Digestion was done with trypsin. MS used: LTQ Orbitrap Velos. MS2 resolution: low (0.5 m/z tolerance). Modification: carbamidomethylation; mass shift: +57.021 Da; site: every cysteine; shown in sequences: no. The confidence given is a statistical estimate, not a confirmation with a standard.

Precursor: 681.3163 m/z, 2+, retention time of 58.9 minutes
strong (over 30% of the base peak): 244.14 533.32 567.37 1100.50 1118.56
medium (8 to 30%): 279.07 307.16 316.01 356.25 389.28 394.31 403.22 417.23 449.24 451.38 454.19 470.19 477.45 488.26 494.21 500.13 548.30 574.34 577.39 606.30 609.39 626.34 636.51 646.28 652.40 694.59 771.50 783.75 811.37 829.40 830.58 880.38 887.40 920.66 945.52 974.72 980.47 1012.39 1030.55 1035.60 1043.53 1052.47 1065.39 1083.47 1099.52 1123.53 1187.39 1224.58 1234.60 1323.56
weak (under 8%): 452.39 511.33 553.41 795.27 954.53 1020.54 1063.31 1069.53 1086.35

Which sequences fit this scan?
HTAQEFDSMAPK
Certainty: 99%

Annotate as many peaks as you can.
244.14 y2
533.32 y5
553.41 y10-H2O++
567.37 b5
795.27 y7
811.37 b7-H2O
829.40 b7
830.58 b7 isotope
1052.47 y9
1100.50 b10-H2O
1118.56 b10
1123.53 y10
1224.58 y11

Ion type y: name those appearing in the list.
y2, y5, y7, y9, y10 and y11.

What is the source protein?
Proteasome regulatory non-ATPase subunit, putative (CGC20_26000, A0A3S7X246), residues 323 to 334 (shared; other genes: 1).

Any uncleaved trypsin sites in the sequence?
Missed sites: 0.

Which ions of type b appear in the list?
b5, b7 and b10.